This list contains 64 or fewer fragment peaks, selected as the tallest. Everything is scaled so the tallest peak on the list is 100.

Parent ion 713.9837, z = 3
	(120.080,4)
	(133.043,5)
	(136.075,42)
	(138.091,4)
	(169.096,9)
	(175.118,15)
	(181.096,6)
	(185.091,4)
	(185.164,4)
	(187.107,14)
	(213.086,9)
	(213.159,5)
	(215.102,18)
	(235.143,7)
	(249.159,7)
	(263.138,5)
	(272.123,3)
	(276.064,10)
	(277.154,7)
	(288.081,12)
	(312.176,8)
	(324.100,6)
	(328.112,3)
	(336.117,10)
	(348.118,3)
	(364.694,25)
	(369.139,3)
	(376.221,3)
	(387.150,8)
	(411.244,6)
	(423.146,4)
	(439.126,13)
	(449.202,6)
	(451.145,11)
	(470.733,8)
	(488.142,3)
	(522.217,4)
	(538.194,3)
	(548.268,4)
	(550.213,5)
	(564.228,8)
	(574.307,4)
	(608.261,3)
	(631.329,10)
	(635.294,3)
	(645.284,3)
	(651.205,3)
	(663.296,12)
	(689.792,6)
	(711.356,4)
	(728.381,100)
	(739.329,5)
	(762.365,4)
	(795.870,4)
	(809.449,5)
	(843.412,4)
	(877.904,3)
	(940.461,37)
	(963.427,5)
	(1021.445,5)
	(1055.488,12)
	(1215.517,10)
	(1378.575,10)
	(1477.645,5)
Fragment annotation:
y1 +R: 175.118
y2 +H: 312.176
y3 +V: 411.244
y4 +Y: 574.307
y5 +G: 631.329
y6 +P: 728.381
y6^2: 364.694
y7 +D: 843.412
y8 +P: 940.461
y8^2: 470.733
y9 +D: 1055.488
y10 +C[+57.0215]: 1215.517
y10^2: 608.261
y11 +Y: 1378.575
y11^2: 689.792
y12 +V: 1477.645
y12^2: 739.329
y13^2 +I: 795.870
y16^2 +GDY: 963.427
b2 +VD: 215.102
b3 +G: 272.123
b4 +D: 387.150
b5 +Y: 550.213
b6 +I: 663.296
b7 +V: 762.365
y6-17: 711.356
b4-18: 369.139
b6-18: 645.284
a2: 187.107
a5: 522.217
int DP-28: 185.091
int IV-28: 185.164
int DP: 213.086
int IV: 213.159
int VY-28: 235.143
int YI-28: 249.159
int VY: 263.138
int C[+57.0215]D: 276.064
int YI: 277.154
int DGD: 288.081
int YC[+57.0215]: 324.100
int DPD: 328.112
int GDY: 336.117
int YIV: 376.221
int YC[+57.0215]D: 439.126
int GDYI: 449.202
int DGDY: 451.145
int C[+57.0215]DPD: 488.142
int VYC[+57.0215]D: 538.194
C(cam) immonium: 133.043
Y immonium: 136.075
Assignment: VDGDYIVYC[+57.0215]DPDPGYVHR (prob. 0.99)
PTMs: carbamidomethylation on C9
Chemical formula: C95H134N24O31S
Monoisotopic mass: 2138.9368 Da
Bonds covered: 16 of 17
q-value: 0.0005
Protein: NADH-quinone oxidoreductase subunit D (nuoD, A0A060HPD0)
Organism: Nitrososphaera viennensis
Precursor neutral mass: 2138.929 Da
Residues the ladder does not order: V1-D2

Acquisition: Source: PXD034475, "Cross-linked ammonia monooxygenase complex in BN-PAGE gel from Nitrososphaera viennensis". This sample is of Nitrososphaera viennensis EN76 origin. Conditions of this sample: strain: EN76; material: membrane protein complex (ammonia monooxygenase band); treatment: DSSO cross-linking; medium: freshwater medium with ammonium chloride and pyruvate, continuous culture; extract: DDM membrane extract, BN-PAGE band 7. Protease: trypsin. Instrument = Q Exactive HF; fragmentation = HCD.